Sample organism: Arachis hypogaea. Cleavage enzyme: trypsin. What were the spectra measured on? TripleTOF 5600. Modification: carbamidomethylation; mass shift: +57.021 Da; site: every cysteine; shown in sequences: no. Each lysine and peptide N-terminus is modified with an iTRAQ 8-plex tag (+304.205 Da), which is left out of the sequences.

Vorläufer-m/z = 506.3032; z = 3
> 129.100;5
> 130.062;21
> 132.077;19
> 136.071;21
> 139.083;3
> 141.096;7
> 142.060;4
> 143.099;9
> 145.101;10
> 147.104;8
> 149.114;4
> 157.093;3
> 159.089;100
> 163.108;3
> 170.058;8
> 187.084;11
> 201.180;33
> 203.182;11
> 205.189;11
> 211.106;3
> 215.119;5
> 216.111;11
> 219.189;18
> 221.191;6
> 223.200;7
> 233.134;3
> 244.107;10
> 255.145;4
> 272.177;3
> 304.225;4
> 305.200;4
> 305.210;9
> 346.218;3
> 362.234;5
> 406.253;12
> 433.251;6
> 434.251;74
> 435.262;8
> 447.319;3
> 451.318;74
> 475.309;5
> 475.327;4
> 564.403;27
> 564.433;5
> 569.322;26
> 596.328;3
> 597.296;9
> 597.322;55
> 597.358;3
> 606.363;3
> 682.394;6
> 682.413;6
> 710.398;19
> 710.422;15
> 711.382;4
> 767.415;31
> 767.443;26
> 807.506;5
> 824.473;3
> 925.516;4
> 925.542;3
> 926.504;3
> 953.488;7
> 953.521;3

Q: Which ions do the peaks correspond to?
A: y1+ +K 451.318, y2+ +L 564.403, y4+ +GW 807.506, b1+ +E 434.251, b2+ +Y 597.322, b3+ +L 710.398, b4+ +G 767.415, b5+ +W 953.488, a1+ 406.253, a2+ 569.322, a3+ 682.413, internal GW-CO 216.111, internal GW 244.107, immonium W 159.089, intact tag 305.210

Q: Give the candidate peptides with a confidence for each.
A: EYLGWLK
Reliability: almost certain

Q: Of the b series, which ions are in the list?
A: b1, b2, b3, b4 and b5.